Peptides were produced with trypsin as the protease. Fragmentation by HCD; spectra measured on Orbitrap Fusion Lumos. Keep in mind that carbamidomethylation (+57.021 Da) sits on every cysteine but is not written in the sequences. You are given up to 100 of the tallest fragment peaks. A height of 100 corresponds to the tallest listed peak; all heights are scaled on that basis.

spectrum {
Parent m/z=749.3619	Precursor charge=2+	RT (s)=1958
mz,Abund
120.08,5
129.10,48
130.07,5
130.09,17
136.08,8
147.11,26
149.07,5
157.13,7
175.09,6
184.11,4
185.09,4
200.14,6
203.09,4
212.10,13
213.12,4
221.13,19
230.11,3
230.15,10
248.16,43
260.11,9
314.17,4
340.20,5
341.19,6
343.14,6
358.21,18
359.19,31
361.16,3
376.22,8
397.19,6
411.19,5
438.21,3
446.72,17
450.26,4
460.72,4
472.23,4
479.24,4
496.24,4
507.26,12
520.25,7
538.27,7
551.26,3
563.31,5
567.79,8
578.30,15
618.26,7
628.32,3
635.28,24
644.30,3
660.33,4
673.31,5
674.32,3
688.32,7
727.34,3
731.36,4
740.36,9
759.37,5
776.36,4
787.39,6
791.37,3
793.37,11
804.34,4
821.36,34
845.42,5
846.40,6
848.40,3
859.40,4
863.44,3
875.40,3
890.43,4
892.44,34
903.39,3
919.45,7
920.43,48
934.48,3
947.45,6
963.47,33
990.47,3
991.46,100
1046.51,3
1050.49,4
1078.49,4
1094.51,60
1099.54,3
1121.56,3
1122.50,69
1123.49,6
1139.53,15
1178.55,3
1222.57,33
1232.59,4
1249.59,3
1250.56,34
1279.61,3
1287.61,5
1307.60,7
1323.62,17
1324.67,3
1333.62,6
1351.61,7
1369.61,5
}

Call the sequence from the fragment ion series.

Precursor record: m/z 749.3619 | charge 2+ | neutral mass 1496.709 Da.

y series read C-terminus first; origin at water plus a proton (19.018):
y1 147.11: +128.09 = K
y2 248.16: +101.05 = T
y3 376.22: +128.06 = Q
y4 507.26: +131.04 = M
y5 578.30: +71.04 = A
y7 863.44: +285.14 = a mass that would fit E + R, or V + W
y(n) 1249.59: +386.15 = a gap (residues unknown)
From the last y ion up to MH+: 248.13 = a mass that would fit F + T

b series, read from the N-terminus, beginning at a proton (1.007):
b(n) 520.25: +519.24 = a gap (residues unknown)
b(n) 635.28: +115.03 = D
b(n) 821.36: +186.08 = W
b(n) 920.43: +99.07 = V
b(n) 991.46: +71.03 = A
b(n) 1122.50: +131.04 = M
b(n) 1250.56: +128.06 = Q
b(n) 1351.61: +101.05 = T
Interval from the last b ion to the full peptide (MH+ less H2O): 128.10 = K

From b 520.25, y 1249.59 and the neutral mass: 271.12 = a mass that would fit D + R

Combined: {248.13}{271.12}DWVAMQTK. These steps give only the mass of each gap.

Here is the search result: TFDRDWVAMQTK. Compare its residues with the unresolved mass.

- TF: calculated 248.116, observed 248.13
- DR: calculated 271.128, observed 271.12
The whole peptide comes to 1496.708 Da, against 1496.709 measured.

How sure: 0.99
Marked peaks: 991.46: b8, 1122.50: b9, 1094.51: a9, 920.43: b7, 129.10: y1-18, 248.16: y2, 892.44: a7, 1250.56: b10, 821.36: b6, 963.47: a8, 1222.57: a10, 359.19: y3-17, 147.11: y1, 635.28: b5, 221.13: a2, 358.21: y3-18, 1323.62: a11, 130.09: y1-17, 578.30: y5, 507.26: y4, 793.37: a6, 230.15: y2-18, 740.36: prec-18^2+, 260.11: int(MQ), 376.22: y3, 567.79: y9^2+, 1351.61: b11, 618.26: b5-17, 520.25: b4, 343.14: int(MQT-18), 1333.62: b11-18, 175.09: int(AM-28), 120.08: F immonium, 411.19: b6^2+, 660.33: y6-17, 804.34: b6-17, 460.72: b7^2+, 496.24: b8^2+, 203.09: int(AM), 1232.59: y10-17, 1249.59: y10, 903.39: b7-17, 361.16: int(MQT), 863.44: y7